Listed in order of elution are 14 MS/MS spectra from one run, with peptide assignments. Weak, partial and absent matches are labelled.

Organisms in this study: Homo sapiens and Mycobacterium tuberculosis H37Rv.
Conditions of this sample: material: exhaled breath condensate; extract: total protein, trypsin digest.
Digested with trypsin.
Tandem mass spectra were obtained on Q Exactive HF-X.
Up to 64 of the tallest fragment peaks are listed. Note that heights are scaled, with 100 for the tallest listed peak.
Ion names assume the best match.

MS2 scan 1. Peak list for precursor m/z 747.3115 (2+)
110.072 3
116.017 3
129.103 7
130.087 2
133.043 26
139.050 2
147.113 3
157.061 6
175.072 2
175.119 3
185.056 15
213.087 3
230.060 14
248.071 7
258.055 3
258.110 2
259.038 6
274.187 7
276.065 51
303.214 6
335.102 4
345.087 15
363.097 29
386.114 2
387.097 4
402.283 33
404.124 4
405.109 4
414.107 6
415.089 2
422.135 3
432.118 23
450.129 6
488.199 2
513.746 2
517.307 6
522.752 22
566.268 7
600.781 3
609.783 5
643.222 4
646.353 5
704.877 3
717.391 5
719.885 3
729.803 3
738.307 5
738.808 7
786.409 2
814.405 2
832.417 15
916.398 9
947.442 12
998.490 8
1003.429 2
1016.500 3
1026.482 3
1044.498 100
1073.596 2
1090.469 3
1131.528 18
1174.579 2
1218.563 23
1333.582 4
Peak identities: [(129.103, "y1-H2O"), (130.087, "y1-NH3"), (133.043, "a1"), (147.113, "y1"), (157.061, "int SS-H2O"), (175.072, "int SS"), (213.087, "int PD"), (248.071, "a2"), (258.055, "b2-H2O"), (276.065, "b2"), (303.214, "y2"), (335.102, "a3"), (345.087, "b3-H2O"), (363.097, "b3"), (402.283, "y3"), (422.135, "a4"), (432.118, "b4-H2O"), (450.129, "b4"), (513.746, "y9-H2O++"), (517.307, "y4"), (522.752, "y9++"), (566.268, "y10++"), (600.781, "y11-H2O++"), (609.783, "y11++"), (643.222, "int PDS(fo)AED"), (646.353, "y5"), (717.391, "y6"), (738.307, "p-H2O++"), (738.808, "p-H2O++ isotope"), (814.405, "y7-H2O"), (832.417, "y7"), (947.442, "y8"), (1026.482, "y9-H2O"), (1044.498, "y9"), (1131.528, "y10"), (1218.563, "y11"), (1333.582, "y12")]
ID: C(cam)DSSPDS(fo)AEDVRK, fairly high
Precursor mass error: -1.0 ppm
Share of listed intensity explained: 80%
Order not fixed by the main ion series: none

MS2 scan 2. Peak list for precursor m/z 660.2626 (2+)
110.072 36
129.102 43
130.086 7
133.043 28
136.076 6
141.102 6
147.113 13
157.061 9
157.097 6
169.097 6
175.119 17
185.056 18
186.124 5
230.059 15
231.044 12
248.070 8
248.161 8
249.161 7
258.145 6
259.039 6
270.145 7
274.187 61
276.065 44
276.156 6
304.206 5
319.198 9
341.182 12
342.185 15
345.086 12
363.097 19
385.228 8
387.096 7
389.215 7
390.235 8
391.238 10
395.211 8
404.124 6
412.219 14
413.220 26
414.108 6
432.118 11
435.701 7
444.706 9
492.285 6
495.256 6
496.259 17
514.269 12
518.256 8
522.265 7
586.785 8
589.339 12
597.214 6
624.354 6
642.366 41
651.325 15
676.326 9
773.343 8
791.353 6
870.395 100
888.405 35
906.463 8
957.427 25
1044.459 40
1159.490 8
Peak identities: no assignments
ID: none found

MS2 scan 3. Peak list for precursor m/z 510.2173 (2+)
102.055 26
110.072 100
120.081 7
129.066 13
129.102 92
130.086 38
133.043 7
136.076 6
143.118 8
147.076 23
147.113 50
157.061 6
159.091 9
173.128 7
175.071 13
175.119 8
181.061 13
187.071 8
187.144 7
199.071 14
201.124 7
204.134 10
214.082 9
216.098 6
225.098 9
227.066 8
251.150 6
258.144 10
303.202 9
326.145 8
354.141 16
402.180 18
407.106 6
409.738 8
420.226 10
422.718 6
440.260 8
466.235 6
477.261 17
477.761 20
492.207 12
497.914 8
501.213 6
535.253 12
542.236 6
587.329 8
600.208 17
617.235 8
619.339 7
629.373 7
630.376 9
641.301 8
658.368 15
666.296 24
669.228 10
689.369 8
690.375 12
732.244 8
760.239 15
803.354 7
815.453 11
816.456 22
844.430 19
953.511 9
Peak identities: [(110.072, "immonium H"), (129.102, "y1-H2O"), (130.086, "y1-NH3"), (133.043, "immonium C(cam)"), (147.113, "y1"), (199.071, "b2-H2O"), (326.145, "a3"), (354.141, "b3"), (402.180, "y6++"), (407.106, "int MDC(cam)"), (420.226, "y3"), (501.213, "p-H2O++"), (535.253, "y4"), (600.208, "b5"), (666.296, "y5"), (732.244, "a6"), (760.239, "b6"), (803.354, "y6")]
ID: TS(fo)HMDC(cam)IK, low; (fo)-TSHMDC(cam)IK, very low

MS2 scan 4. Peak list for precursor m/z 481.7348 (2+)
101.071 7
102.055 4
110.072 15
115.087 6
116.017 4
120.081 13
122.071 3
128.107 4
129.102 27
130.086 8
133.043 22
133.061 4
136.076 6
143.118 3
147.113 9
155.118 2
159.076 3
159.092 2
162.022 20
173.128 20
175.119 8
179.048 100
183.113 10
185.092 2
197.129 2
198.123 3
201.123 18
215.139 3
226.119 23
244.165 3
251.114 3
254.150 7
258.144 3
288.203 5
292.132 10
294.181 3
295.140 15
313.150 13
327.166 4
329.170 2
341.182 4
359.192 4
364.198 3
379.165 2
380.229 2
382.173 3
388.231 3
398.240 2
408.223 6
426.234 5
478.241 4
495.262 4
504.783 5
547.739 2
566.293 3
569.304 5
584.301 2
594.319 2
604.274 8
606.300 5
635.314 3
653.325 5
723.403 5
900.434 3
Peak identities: [(101.071, "immonium Q"), (133.043, "immonium C(cam)"), (173.128, "a2"), (179.048, "y1"), (183.113, "b2-H2O"), (201.123, "b2"), (244.165, "a3"), (254.150, "b3-H2O"), (292.132, "y2"), (295.140, "int SPQ-H2O"), (313.150, "int SPQ"), (341.182, "b4-H2O"), (359.192, "b4"), (379.165, "y3"), (426.234, "int PQSL"), (566.293, "b6-H2O"), (584.301, "b6"), (604.274, "y5"), (653.325, "b7-H2O")]
ID: VTASPQSLC(cam), high
Precursor mass error: +1.2 ppm
Share of listed intensity explained: 51%
Order not fixed by the main ion series: V1-T2, A3-S4, P5-Q6

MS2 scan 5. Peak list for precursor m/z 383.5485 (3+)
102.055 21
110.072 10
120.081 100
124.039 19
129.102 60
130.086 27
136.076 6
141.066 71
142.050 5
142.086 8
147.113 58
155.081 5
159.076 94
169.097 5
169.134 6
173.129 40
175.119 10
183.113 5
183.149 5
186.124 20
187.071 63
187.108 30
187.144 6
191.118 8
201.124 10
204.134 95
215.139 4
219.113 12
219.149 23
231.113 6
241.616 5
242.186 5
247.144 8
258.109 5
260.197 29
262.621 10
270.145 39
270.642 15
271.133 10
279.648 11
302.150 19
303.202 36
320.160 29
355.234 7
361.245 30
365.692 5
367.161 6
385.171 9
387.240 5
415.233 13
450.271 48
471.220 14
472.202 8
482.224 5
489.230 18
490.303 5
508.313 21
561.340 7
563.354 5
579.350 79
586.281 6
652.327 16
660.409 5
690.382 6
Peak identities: [(120.081, "immonium F"), (129.102, "y1-H2O"), (130.086, "y1-NH3"), (147.113, "y1"), (186.124, "y2-H2O"), (187.108, "y2-NH3"), (204.134, "y2"), (303.202, "y3"), (385.171, "b3-NH3"), (450.271, "y4"), (471.220, "b4-H2O"), (472.202, "b4-NH3"), (489.230, "b4"), (563.354, "y5"), (586.281, "b5"), (660.409, "y6")]
ID: NTK(cm)SPLFVGK, medium

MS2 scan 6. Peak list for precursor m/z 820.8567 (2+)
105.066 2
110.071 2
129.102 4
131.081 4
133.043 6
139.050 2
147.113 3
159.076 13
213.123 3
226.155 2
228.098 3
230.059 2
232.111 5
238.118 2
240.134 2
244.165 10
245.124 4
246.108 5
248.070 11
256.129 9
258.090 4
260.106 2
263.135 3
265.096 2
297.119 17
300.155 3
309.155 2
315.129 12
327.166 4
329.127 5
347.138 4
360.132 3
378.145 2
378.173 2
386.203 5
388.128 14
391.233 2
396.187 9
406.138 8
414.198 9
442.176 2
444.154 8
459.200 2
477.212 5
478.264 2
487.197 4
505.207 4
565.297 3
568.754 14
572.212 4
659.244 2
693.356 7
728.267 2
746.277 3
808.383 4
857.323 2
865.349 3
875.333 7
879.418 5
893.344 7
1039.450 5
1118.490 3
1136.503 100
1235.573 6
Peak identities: [(129.102, "y1-H2O"), (131.081, "a2"), (133.043, "immonium C(cam)"), (147.113, "y1"), (159.076, "b2"), (226.155, "y2-H2O"), (228.098, "b3-H2O"), (230.059, "int SC(cam)-H2O"), (232.111, "int C(cam)V-CO"), (244.165, "y2"), (246.108, "b3"), (248.070, "int SC(cam)"), (258.090, "int PC(cam)"), (260.106, "int C(cam)V"), (315.129, "int ADQ"), (329.127, "int PC(cam)A"), (347.138, "int SC(cam)V"), (378.145, "a4"), (388.128, "b4-H2O"), (391.233, "y3"), (406.138, "b4"), (444.154, "int PC(cam)AD"), (477.212, "a5"), (478.264, "y4"), (487.197, "b5-H2O"), (505.207, "b5"), (565.297, "y5"), (568.754, "y10++"), (572.212, "int PC(cam)ADQ"), (659.244, "int PC(cam)ADQS"), (693.356, "y6"), (808.383, "y7"), (879.418, "y8"), (1039.450, "y9"), (1118.490, "y10-H2O"), (1136.503, "y10"), (1235.573, "y11")]
ID: SASC(cam)VPC(cam)ADQSSFPK, high
Precursor mass error: +1.1 ppm
Share of listed intensity explained: 73%
Order not fixed by the main ion series: S1-A2

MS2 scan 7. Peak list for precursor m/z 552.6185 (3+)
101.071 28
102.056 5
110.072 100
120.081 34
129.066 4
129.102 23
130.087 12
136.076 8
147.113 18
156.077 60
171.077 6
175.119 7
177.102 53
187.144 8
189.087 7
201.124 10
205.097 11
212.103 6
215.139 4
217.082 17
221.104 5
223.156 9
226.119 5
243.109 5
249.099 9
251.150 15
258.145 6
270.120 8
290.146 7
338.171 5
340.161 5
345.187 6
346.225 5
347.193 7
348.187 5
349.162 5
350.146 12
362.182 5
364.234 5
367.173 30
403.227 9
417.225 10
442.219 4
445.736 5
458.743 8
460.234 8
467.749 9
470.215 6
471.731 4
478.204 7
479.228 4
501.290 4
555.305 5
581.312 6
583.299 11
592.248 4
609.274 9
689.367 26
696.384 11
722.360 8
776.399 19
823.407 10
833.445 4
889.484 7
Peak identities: [(101.071, "immonium Q"), (110.072, "immonium H"), (120.081, "immonium F"), (156.077, "y1"), (177.102, "a2"), (187.144, "int TL-CO"), (205.097, "b2"), (212.103, "int PN"), (215.139, "int TL"), (223.156, "int HL-CO"), (226.119, "int QP"), (243.109, "int NQ"), (251.150, "int HL"), (270.120, "y2"), (340.161, "int NQP"), (349.162, "y3-H2O"), (350.146, "y3-NH3"), (364.234, "int HLL"), (367.173, "y3"), (417.225, "b7++"), (442.219, "a4"), (458.743, "b8-H2O++"), (467.749, "b8++"), (470.215, "b4"), (471.731, "y8-H2O++"), (478.204, "y4-NH3"), (501.290, "int HLLH"), (555.305, "a5"), (581.312, "b10++"), (583.299, "b5"), (592.248, "y5-NH3"), (609.274, "y5"), (696.384, "b6"), (722.360, "y6"), (823.407, "y7"), (833.445, "b7")]
ID: GFQHLLHTLNQPNH, high
Precursor mass error: +0.5 ppm
Share of listed intensity explained: 67%
Order not fixed by the main ion series: G1-F2, Q3-H4

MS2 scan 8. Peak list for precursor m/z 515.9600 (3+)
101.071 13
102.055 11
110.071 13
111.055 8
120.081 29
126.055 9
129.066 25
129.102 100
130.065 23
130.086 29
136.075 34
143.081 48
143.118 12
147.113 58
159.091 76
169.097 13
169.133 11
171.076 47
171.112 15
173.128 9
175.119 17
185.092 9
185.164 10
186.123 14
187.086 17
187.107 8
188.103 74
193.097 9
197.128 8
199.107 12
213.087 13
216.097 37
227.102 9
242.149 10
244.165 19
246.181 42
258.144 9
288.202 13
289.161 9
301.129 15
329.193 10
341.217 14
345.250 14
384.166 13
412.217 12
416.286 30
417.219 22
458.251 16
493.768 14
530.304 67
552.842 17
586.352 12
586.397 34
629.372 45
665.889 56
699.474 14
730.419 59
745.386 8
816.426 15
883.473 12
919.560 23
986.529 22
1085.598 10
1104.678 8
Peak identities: [(102.055, "immonium E"), (129.102, "y1-H2O"), (130.086, "y1-NH3"), (136.075, "immonium Y"), (147.113, "y1"), (173.128, "y3++"), (188.103, "a2"), (216.097, "b2"), (242.149, "int AVA"), (246.181, "y2"), (341.217, "int AVAV"), (345.250, "y3"), (412.217, "int PEK(cam)"), (416.286, "y4"), (552.842, "y10++"), (586.397, "y6"), (665.889, "y12++"), (699.474, "y7"), (745.386, "int PEK(cam)GYL"), (919.560, "y9"), (1104.678, "y10")]
ID: NTPEK(cam)GYLAVAVVK, medium

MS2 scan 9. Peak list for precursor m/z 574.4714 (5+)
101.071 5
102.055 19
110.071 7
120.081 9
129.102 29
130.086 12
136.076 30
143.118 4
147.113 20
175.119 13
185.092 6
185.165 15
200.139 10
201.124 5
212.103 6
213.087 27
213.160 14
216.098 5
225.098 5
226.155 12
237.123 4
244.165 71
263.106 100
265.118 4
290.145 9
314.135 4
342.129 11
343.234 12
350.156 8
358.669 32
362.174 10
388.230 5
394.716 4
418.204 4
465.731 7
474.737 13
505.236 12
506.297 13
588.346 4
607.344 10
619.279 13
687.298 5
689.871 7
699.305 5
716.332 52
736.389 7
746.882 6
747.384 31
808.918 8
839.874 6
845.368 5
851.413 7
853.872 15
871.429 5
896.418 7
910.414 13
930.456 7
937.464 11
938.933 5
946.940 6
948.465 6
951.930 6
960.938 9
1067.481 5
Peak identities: [(102.055, "immonium E"), (175.119, "y1"), (350.156, "y6-NH3++"), (358.669, "y6++"), (418.204, "y3"), (505.236, "y4"), (619.279, "y5"), (699.305, "y6-NH3"), (716.332, "y6"), (896.418, "y16++"), (946.940, "b18++"), (1067.481, "b20-H2O++")]
ID: NSSLC(cam)ALC(cam)IGSEKGTGKEC(cam)VPNSNER via the M+1 peak, fairly high
Share of listed intensity explained: 21%
Order not fixed by the main ion series: N1-G10, S11-E18, C19-V20, N24-E25

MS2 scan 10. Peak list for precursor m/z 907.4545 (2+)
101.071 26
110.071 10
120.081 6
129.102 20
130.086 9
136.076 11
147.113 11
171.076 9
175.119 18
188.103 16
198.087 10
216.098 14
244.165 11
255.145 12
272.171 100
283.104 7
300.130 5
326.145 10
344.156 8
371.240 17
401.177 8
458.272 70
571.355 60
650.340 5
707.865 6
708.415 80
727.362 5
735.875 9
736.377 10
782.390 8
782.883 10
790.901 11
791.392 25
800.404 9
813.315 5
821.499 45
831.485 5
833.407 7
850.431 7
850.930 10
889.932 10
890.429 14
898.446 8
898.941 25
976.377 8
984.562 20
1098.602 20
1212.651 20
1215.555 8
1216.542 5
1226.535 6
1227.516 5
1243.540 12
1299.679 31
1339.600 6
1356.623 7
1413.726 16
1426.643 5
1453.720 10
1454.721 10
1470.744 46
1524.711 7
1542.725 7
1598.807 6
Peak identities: [(101.071, "immonium Q"), (110.071, "immonium H"), (136.076, "immonium Y"), (175.119, "y1"), (188.103, "a2"), (198.087, "b2-H2O"), (216.098, "b2"), (255.145, "y2-NH3"), (272.171, "y2"), (300.130, "int QGN"), (326.145, "b3-H2O"), (344.156, "b3"), (371.240, "y3"), (401.177, "b4"), (458.272, "y4"), (571.355, "y5"), (650.340, "y11++"), (708.415, "y6"), (727.362, "y13-NH3++"), (735.875, "y13++"), (736.377, "y13++ isotope"), (790.901, "y14-H2O++"), (791.392, "y14-NH3++"), (813.315, "b8-NH3"), (821.499, "y7"), (850.431, "y15++"), (850.930, "y15++ isotope"), (898.446, "p-H2O++"), (898.941, "p-NH3++"), (976.377, "b9-NH3"), (984.562, "y8"), (1098.602, "y9"), (1212.651, "y10"), (1215.555, "a11"), (1243.540, "b11"), (1299.679, "y11"), (1339.600, "b12-NH3"), (1356.623, "b12"), (1413.726, "y12"), (1426.643, "b13-NH3"), (1453.720, "y13-NH3"), (1454.721, "y13-NH3 isotope"), (1470.744, "y13"), (1524.711, "b14-H2O"), (1542.725, "b14"), (1598.807, "y14")]
ID: NTQGNSNNYLHLSVPR, high
Precursor mass error: +4.3 ppm
Share of listed intensity explained: 85%
Order not fixed by the main ion series: none

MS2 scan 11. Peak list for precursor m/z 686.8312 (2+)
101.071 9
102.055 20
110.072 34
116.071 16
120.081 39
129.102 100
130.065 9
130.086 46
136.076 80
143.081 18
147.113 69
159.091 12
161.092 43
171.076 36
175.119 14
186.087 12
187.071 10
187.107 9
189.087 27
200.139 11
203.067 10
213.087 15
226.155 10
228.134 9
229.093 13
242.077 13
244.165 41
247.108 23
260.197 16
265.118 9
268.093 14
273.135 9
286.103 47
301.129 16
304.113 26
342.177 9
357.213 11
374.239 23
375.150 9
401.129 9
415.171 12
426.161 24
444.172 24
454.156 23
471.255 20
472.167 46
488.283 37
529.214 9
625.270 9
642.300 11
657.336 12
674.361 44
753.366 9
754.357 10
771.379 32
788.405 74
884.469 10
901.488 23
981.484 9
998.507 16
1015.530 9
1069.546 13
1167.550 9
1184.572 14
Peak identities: no assignments
ID: unknown

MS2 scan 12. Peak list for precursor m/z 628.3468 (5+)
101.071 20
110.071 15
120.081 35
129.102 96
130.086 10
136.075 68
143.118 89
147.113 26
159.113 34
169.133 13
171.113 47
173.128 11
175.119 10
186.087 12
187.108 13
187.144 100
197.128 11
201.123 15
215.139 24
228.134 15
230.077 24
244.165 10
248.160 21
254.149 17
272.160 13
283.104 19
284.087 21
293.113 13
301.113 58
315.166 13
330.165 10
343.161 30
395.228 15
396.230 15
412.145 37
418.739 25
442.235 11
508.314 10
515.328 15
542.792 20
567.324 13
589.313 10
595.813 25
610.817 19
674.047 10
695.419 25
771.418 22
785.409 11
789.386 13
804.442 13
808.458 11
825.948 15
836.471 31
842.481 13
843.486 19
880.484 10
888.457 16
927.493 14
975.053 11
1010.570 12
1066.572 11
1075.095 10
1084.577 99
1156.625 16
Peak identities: [(110.071, "immonium H"), (120.081, "immonium F"), (129.102, "y1-H2O"), (130.086, "y1-NH3"), (136.075, "immonium Y"), (143.118, "a2"), (147.113, "y1"), (169.133, "int PV-CO"), (171.113, "b2"), (173.128, "int VT-CO"), (187.144, "int TL-CO"), (197.128, "int PV"), (201.123, "int VT"), (215.139, "int TL"), (228.134, "int NL"), (230.077, "int DGG"), (244.165, "a3"), (248.160, "y2"), (254.149, "b3-H2O"), (272.160, "b3"), (293.113, "int YE"), (330.165, "int TLD"), (343.161, "int LDGG"), (442.235, "y4"), (542.792, "y10++"), (567.324, "int PNNLK"), (589.313, "y5"), (674.047, "y19+++"), (771.418, "y21+++"), (789.386, "y7"), (804.442, "y22+++"), (808.458, "b9-H2O"), (825.948, "y15++"), (888.457, "y8"), (975.053, "y18++"), (1010.570, "y19++"), (1066.572, "y10-H2O"), (1075.095, "y20++"), (1084.577, "y10"), (1156.625, "y21++")]
ID: AVTLDGGLVYEAGLKPNNLKPVVAEFHGTK, high
Precursor mass error: +1.8 ppm
Share of listed intensity explained: 68%
Order not fixed by the main ion series: A1-V2, L4-L8, G13-K15, P16-K20, P21-V22, A24-E25, H27-G28

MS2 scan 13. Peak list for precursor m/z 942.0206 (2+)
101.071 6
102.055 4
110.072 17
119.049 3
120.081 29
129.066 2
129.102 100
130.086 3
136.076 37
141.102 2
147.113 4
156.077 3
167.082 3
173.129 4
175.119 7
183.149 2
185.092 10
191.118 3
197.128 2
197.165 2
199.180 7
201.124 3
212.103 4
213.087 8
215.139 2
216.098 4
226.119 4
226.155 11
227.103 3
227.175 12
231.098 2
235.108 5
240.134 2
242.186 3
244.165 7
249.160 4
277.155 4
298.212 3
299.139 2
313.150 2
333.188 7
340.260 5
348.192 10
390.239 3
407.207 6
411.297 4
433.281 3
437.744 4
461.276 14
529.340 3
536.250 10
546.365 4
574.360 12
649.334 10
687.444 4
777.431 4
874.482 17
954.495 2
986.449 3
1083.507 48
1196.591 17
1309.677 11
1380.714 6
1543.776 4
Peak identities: [(102.055, "immonium E"), (136.076, "immonium Y"), (175.119, "y1"), (199.180, "a2"), (227.175, "b2"), (298.212, "int AIL"), (333.188, "y3"), (340.260, "b3"), (348.192, "int IYA"), (390.239, "int LIY"), (461.276, "int LIYA"), (546.365, "a5"), (574.360, "b5"), (687.444, "b6"), (986.449, "y10"), (1083.507, "y11"), (1196.591, "y12"), (1309.677, "y13"), (1380.714, "y14"), (1543.776, "y15")]
ID: LLIYAILPD(-h2o)GEVVGDSAR, very low; LLIYAILPDGEVVGD(-h2o)SAR, very low; LLIYAILPDGE(-h2o)VVGDSAR, very low

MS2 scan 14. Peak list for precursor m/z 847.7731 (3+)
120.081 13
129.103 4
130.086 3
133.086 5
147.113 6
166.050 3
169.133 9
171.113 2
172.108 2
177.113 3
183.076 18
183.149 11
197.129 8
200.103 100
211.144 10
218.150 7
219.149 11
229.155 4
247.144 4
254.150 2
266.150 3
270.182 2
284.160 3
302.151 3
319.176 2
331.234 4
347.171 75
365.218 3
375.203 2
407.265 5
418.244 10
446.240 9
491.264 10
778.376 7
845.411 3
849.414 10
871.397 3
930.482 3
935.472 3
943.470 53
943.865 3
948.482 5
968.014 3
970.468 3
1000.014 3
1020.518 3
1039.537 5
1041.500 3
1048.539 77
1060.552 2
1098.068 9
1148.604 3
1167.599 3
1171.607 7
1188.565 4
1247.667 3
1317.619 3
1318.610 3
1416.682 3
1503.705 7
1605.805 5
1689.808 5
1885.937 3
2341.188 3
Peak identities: [(120.081, "immonium F"), (129.103, "y1-H2O"), (130.086, "y1-NH3"), (147.113, "y1"), (169.133, "int VP-CO"), (171.113, "int AV"), (172.108, "a2"), (183.076, "b2-NH3"), (183.149, "int PL-CO"), (197.129, "int VP"), (200.103, "b2"), (211.144, "int PL"), (218.150, "y2"), (219.149, "int FV-CO"), (247.144, "int FV"), (266.150, "int PVS-H2O"), (284.160, "int PVS"), (319.176, "a3"), (331.234, "y3"), (347.171, "b3"), (375.203, "int QFV"), (407.265, "int VPLP"), (418.244, "a4"), (446.240, "b4"), (491.264, "y4"), (845.411, "y16++"), (871.397, "y8"), (943.470, "y18++"), (970.468, "y9"), (1000.014, "y19++"), (1039.537, "y20-H2O++"), (1041.500, "y10"), (1048.539, "y20++"), (1098.068, "y21++"), (1171.607, "y22++"), (1188.565, "y11"), (1317.619, "y12"), (1416.682, "y13"), (1503.705, "y14"), (1689.808, "y16"), (1885.937, "y18")]
ID: AQFVPLPVSVSVEFAVAATDC(cam)IAK, carrying a sodium ion in place of a proton (+21.982 Da) at an undetermined site, fairly high